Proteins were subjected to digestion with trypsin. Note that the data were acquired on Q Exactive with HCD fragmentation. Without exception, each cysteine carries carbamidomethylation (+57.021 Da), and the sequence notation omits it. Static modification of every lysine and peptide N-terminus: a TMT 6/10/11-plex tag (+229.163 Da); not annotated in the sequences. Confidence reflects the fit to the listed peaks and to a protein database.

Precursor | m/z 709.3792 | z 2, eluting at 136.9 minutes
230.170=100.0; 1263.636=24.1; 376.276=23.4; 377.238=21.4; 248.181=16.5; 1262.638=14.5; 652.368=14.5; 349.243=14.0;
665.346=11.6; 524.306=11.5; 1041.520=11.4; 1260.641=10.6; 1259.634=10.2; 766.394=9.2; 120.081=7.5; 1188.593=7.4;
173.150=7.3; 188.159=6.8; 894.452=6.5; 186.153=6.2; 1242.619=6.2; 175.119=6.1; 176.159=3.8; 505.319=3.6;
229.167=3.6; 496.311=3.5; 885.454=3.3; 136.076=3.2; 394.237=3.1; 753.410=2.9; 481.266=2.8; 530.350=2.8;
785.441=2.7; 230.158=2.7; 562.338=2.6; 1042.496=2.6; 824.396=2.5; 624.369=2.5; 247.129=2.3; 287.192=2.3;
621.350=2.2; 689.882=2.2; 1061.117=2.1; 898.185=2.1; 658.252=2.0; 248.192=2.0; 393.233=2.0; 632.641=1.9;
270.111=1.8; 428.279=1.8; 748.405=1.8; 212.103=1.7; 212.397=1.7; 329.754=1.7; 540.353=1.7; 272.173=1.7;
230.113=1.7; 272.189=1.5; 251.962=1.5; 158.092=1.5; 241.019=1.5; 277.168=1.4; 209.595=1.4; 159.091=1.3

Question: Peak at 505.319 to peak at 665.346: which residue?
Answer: Delta = 160.027; match: cysteine (C) with carbamidomethylation (residue mass 160.031).

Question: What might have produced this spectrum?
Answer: FFQTCEK, 99%

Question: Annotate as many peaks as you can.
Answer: 120.08 is Imm-F | 230.17 is whole tag | 349.24 is a1 | 376.28 is y1 | 377.24 is b1 | 496.31 is a2 | 505.32 is y2 | 524.31 is b2 | 624.37 is a3 | 652.37 is b3 | 665.35 is y3 | 753.41 is b4 | 766.39 is y4 | 894.45 is y5 | 1041.52 is y6 | 1042.50 is b6

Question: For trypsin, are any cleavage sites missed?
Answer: No missed cleavages.

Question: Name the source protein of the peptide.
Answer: Solute carrier family 53 member 1 (XPR1, Q9UBH6), residues 58 to 64.

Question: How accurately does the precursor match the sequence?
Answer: By calculation the m/z is 709.3811, which means an error of -2.7 ppm.